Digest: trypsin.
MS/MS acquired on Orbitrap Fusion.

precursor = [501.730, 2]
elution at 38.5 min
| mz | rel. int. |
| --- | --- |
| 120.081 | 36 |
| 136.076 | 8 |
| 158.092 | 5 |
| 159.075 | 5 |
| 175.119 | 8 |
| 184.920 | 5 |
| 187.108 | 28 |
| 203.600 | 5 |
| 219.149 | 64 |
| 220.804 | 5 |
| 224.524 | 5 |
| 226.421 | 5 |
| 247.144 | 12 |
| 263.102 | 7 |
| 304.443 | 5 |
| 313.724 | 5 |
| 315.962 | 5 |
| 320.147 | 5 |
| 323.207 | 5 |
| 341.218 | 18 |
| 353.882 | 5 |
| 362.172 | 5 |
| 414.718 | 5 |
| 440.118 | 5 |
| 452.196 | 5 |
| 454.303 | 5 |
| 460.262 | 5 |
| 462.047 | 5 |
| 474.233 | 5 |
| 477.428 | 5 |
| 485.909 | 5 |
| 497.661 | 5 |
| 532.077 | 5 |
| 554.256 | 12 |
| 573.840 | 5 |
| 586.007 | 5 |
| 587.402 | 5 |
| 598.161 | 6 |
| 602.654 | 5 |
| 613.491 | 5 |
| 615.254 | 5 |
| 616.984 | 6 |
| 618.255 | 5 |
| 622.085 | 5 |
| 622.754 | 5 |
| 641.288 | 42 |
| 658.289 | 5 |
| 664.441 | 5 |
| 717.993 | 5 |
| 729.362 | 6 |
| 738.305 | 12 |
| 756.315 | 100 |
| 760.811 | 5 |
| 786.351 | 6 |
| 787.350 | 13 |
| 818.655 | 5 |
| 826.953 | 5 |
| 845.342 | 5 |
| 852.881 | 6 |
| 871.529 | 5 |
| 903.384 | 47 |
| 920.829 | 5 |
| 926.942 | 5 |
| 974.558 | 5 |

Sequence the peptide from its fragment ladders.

The neutral mass calculated from the precursor m/z 501.730 and charge 2+ is 1001.445 Da.

y series from the C-terminal end, starting value H2O + H+ (19.018):
y1 175.119: +156.101 = R
y? 554.256: +379.137 = an unresolved gap
y? 641.288: +87.032 = S
y? 756.315: +115.027 = D
y? 903.384: +147.069 = F
From the end of the y ladder to the whole peptide (MH+): 99.07 = V

b ions in order from the N-terminus, measured from a proton (1.007):
b2 247.144: +246.137 = a gap that fits F + V (order open)
b3 362.172: +115.028 = D

Together the steps give VFDS[379.137]R, with each open stretch written as its mass.

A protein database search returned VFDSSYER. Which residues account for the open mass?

SYE accounts for the 379.137 gap (calc. 379.138).
Its calculated mass is 1001.445 Da, and the precursor gives 1001.445.

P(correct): 99%
Ion assignments: y6 756.315, a2 219.149, y7 903.384, y5 641.288, Imm-F 120.081, b2 247.144, y6-H2O 738.305, y4 554.256, y1 175.119, Imm-Y 136.076, int(FD) 263.102, y7²⁺ 452.196, y1-NH3 158.092, b3 362.172